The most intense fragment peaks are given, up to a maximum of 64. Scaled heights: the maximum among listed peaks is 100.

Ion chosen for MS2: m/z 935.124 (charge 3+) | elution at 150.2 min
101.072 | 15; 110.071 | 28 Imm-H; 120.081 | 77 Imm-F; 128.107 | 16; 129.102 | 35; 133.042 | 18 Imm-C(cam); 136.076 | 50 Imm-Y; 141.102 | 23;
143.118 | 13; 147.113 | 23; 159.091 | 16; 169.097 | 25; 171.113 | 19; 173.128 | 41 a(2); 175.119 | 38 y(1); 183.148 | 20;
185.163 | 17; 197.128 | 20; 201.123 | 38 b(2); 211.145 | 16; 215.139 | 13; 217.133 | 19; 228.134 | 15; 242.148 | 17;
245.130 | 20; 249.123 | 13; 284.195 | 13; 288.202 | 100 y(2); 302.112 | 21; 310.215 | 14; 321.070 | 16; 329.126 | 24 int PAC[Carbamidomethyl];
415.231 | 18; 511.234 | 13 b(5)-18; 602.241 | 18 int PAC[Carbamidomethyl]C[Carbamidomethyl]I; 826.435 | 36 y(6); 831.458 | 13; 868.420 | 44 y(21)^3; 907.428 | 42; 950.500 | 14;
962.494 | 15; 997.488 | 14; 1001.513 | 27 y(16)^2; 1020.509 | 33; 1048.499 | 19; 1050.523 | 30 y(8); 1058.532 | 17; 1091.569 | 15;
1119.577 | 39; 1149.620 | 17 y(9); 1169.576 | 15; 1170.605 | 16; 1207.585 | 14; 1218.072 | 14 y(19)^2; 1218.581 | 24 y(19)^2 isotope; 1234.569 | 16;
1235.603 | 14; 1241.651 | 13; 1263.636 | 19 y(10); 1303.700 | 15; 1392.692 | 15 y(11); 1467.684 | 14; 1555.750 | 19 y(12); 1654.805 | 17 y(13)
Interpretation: VTPAC[Carbamidomethyl]C[Carbamidomethyl]ITFVVYENVSHFLYDLR, 0.99
Share of listed intensity explained: 48% | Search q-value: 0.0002 | From protein: Solute carrier family 25 member 32 (Slc25a32, Q8BMG8) | Taxon: Mus musculus
Likely co-fragmented peptide: AHLNDLENIVPFLGIGLLYSLSGPDLSTALM[Oxidation]HFR (4+, m/z 935.74): 907.428 = b(8); 1020.509 = b(9); 1091.569 = y(9); 1119.577 = b(10)

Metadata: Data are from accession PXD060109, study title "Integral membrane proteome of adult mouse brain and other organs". Origin (species): Mus musculus. Sample conditions: genotype: wild type; material: lung; extract: integral membrane fraction (carbonate-extracted); time: adult. Protein digestion was performed with trypsin.